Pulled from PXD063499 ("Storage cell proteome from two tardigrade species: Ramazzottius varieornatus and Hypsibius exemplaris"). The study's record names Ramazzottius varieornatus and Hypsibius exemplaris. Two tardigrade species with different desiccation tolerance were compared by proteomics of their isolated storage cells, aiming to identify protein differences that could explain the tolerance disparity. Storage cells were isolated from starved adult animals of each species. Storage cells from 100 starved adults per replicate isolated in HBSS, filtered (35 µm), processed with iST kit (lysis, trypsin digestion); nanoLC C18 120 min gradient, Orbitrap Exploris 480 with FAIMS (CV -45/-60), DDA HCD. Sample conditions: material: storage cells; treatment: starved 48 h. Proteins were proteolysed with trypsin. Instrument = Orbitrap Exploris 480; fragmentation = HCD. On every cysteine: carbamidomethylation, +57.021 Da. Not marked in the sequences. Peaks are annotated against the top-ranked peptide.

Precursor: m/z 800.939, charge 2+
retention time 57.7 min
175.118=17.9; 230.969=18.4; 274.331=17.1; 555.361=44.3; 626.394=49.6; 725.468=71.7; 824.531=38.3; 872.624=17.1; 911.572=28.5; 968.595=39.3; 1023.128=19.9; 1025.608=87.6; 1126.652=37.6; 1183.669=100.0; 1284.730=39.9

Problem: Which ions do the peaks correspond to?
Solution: y13 at 1183.669 | y11 at 1025.608 | y7 at 725.468 | y6 at 626.394 | y5 at 555.361 | y14 at 1284.730 | y10 at 968.595 | y8 at 824.531 | y12 at 1126.652 | y9 at 911.572 | y1 at 175.118

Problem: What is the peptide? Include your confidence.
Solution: TTNTGTGGSVVAPAVIR
Certainty: firm